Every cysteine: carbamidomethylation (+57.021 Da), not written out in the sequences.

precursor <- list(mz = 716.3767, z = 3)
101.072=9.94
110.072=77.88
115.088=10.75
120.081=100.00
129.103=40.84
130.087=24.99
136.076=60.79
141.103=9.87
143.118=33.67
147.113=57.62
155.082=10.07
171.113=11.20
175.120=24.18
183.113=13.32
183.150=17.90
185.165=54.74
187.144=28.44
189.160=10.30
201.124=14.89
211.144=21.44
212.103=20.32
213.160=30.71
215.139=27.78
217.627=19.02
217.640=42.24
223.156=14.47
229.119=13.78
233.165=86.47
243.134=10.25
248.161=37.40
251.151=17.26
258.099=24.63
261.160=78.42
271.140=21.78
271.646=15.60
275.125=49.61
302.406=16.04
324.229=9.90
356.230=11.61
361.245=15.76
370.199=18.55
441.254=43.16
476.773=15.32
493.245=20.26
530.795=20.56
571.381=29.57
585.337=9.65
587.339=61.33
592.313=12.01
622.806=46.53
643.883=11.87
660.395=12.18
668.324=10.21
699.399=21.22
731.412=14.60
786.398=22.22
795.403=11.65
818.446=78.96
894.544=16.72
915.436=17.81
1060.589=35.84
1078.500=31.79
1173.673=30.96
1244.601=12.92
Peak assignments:
- 110.072: immonium H
- 136.076: immonium Y
- 147.113: y1+
- 275.125: b2+
- 441.254: b8-H2O++
- 129.103: y1-H2O+
- 1078.500: y9+
- 130.087: y1-NH3+
- 786.398: y7+
- 699.399: b6+
- 493.245: y4+
- 370.199: b3-H2O+
- 915.436: y8+
- 476.773: b9-H2O++
- 592.313: y5+
- 668.324: y12++
- 324.229: int. PLL
Shortlist:
1. HHITPLLSAVYEGHVSCVK | 0.99
Precursor mass error: +4.2 ppm; Bonds covered: 9 of 18; Measured neutral mass: 2146.108 Da

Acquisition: Source organism: Homo sapiens. The sample: strain: U2OS; material: cells; treatment: MG132 (proteasome inhibitor); dose: 10 µM; time: 4 h; medium: DMEM with 10% fetal bovine serum; extract: diGly (K-ε-GG) antibody enrichment; fraction: pool P1. The peptides result from digestion with trypsin. The measurements used Q Exactive as the mass spectrometer and HCD for fragmentation.